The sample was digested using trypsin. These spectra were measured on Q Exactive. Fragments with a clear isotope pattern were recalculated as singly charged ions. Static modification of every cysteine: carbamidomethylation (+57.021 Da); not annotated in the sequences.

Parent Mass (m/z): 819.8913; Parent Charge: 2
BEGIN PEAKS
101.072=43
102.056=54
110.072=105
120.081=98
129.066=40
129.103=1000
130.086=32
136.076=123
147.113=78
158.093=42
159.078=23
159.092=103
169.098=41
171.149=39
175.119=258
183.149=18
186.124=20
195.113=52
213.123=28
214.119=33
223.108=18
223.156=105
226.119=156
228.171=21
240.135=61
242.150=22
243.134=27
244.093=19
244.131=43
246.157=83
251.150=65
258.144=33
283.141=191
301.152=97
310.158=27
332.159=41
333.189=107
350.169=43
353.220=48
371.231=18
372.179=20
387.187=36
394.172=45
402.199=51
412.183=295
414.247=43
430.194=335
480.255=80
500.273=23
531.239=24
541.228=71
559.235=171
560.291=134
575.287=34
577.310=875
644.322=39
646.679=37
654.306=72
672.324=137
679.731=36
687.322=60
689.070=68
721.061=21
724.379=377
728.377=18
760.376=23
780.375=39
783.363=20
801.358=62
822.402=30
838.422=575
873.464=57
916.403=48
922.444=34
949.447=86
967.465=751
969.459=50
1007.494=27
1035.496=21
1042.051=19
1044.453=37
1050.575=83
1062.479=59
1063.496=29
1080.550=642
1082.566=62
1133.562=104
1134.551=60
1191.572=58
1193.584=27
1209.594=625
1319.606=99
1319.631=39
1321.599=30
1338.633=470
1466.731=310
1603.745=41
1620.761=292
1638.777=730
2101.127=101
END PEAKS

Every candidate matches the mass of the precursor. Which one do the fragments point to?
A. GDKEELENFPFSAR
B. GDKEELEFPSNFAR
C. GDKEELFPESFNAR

Answer: A

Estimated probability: 0.99
Matched peaks: 175.12 is y1 +R; 246.16 is y2 +A; 333.19 is y3 +S; 480.26 is y4 +F; 577.31 is y5 +P; 724.38 is y6 +F; 838.42 is y7 +N; 967.47 is y8 +E; 1080.55 is y9 +L; 1209.59 is y10 +E; 1338.63 is y11 +E; 1466.73 is y12 +K; 301.15 is b3 +GDK; 430.19 is b4 +E; 559.24 is b5 +E; 672.32 is b6 +L; 801.36 is b7 +E; 1062.48 is b9 +NF; 158.09 is y1-NH3; 949.45 is y8-H2O; 1191.57 is y10-H2O; 1321.60 is y11-NH3; 283.14 is b3-H2O; 412.18 is b4-H2O; 541.23 is b5-H2O; 654.31 is b6-H2O; 402.20 is a4; 531.24 is a5; 644.32 is a6; 1638.78 is p; 159.08 is int SA; 240.14 is int KE-H2O; 243.13 is int EL; 244.09 is int EN; 244.13 is int DK; 258.14 is int KE; 332.16 is int PFS; 372.18 is int EEL; 387.19 is int KEE; 500.27 is int KEEL; 102.06 is immonium E; 120.08 is immonium F